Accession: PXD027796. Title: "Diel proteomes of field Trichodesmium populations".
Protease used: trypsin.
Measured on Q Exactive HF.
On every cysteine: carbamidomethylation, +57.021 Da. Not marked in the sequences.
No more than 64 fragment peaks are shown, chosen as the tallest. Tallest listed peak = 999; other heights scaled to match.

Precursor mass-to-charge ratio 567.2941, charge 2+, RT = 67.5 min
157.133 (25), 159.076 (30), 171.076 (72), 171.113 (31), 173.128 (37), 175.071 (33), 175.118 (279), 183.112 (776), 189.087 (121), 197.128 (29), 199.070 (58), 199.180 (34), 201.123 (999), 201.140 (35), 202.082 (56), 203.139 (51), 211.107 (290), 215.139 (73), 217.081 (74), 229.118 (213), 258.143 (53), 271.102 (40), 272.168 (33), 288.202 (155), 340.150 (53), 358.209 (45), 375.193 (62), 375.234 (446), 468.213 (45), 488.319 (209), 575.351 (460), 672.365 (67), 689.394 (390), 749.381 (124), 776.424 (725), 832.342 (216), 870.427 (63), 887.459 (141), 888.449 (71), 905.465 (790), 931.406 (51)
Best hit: EVESNSLSIR (0.99)
Modifications: none
Chemical formula: C46H80N14O19
Precursor mass error: +1.1 ppm
Cleavages seen: 8 of 9
Neutral mass: 1132.574 Da
Ions assigned: 175.118 [y1], 189.087 [ES-CO internal], 199.070 [ES-H2O internal], 201.123 [a2], 202.082 [SN internal], 211.107 [b2-H2O], 217.081 [ES internal], 229.118 [b2], 288.202 [y2], 340.150 [b3-H2O], 358.209 [y3-NH3], 375.234 [y3], 488.319 [y4], 575.351 [y5], 672.365 [y6-NH3], 689.394 [y6], 776.424 [y7], 887.459 [y8-H2O], 905.465 [y8]